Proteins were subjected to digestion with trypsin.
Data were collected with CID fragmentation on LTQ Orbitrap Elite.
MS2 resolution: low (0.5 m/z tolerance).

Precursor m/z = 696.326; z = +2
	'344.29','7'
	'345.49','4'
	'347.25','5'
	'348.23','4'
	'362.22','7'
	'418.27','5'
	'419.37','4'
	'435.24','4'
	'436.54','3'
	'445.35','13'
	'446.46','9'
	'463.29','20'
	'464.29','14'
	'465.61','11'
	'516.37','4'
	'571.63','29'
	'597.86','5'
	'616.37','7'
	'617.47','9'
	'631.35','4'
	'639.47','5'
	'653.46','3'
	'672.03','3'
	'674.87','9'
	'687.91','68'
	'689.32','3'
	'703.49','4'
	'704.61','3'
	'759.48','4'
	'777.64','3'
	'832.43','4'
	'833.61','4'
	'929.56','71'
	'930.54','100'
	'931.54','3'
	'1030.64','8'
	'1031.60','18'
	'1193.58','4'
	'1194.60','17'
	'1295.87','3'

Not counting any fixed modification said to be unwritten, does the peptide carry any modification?
No, none.

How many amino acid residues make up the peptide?
Residue count: 13.

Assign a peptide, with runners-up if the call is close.
PTYTPESPGDATR
Certainty: 99%
Close rivals: none in contention

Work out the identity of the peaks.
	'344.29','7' [b3-H2O]
	'345.49','4' [unknown]
	'347.25','5' [y3]
	'348.23','4' [unknown]
	'362.22','7' [b3]
	'418.27','5' [unknown]
	'419.37','4' [unknown]
	'435.24','4' [a4]
	'436.54','3' [unknown]
	'445.35','13' [b4-H2O or y4-NH3]
	'446.46','9' [unknown]
	'463.29','20' [b4]
	'464.29','14' [unknown]
	'465.61','11' [y9++]
	'516.37','4' [unknown]
	'571.63','29' [unknown]
	'597.86','5' [unknown]
	'616.37','7' [y6]
	'617.47','9' [unknown]
	'631.35','4' [unknown]
	'639.47','5' [unknown]
	'653.46','3' [unknown]
	'672.03','3' [unknown]
	'674.87','9' [unknown]
	'687.91','68' [unknown]
	'689.32','3' [b6]
	'703.49','4' [y7]
	'704.61','3' [unknown]
	'759.48','4' [unknown]
	'777.64','3' [unknown]
	'832.43','4' [y8]
	'833.61','4' [unknown]
	'929.56','71' [y9]
	'930.54','100' [b9]
	'931.54','3' [b9 isotope]
	'1030.64','8' [y10]
	'1031.60','18' [unknown]
	'1193.58','4' [y11]
	'1194.60','17' [unknown]
	'1295.87','3' [unknown]

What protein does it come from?
Transketolase-1, chloroplastic (TKL-1, Q8RWV0), residues 422 to 434; it is shared, with other genes numbering 1.

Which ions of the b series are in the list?
b3, b4, b6 and b9.

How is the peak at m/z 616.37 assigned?
m/z 616.37, ion y6, the last 6 residues (PGDATR), charge 1+.

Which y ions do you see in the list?
y3, y6, y7, y8, y9, y10 and y11.